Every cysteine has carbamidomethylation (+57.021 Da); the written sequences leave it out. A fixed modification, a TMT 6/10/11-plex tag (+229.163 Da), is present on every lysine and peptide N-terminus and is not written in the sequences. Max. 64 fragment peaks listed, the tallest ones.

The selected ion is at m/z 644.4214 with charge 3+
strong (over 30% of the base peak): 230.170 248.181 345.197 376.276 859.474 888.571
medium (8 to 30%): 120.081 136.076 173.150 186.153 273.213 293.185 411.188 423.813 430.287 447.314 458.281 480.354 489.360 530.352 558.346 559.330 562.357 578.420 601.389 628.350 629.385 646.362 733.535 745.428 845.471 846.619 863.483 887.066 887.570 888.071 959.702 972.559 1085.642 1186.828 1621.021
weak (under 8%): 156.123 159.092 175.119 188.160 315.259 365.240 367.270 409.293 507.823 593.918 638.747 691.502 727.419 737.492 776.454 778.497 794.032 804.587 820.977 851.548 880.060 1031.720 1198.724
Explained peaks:
376.276: y1 +K
733.535: y2 +K
367.270: y2^2+
846.619: y3 +L
423.813: y3^2+
959.702: y4 +L
480.354: y4^2+
1186.828: y6 +NI
593.918: y6^2+
737.492: y9^2+ +TSV
794.032: y10^2+ +L
345.197: b1 +D
458.281: b2 +L
559.330: b3 +T
646.362: b4 +S
745.428: b5 +V
859.474: b6 +N
972.559: b7 +I
1085.642: b8 +L
1198.724: b9 +L
778.497: b10^2+ +K
628.350: b4-18
727.419: b5-18
430.287: a2
638.747: prec-17^3+
230.170: whole tag
Best candidate: DLTSVNILLKK
Certainty: 99%
Close rivals: -
Elemental formula: C80[13C]12H162N17[15N]3O23
Cleavages seen: 10 of 10
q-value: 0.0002
Neutral mass: 1930.242 Da
Residues whose order the peaks leave open: none
Likely co-fragmented peptide: SAGLAFSLYQAM[Oxidation]AK (3+), giving y2 447.314, b4 558.346, b5 629.385, b6 776.454, b7 863.483

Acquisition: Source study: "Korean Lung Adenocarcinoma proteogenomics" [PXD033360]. Organism: Homo sapiens. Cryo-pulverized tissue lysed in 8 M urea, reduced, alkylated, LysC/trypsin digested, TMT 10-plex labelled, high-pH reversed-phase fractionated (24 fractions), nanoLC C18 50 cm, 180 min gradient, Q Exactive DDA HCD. Conditions of this sample: material: lung tissue; clinical group: never-smoker lung adenocarcinoma without EGFR or ALK alteration; extract: tryptic peptides, high-pH reversed-phase fraction, global proteome; fraction: 4. Cleaved with trypsin. How were the spectra acquired? On Q Exactive, using HCD.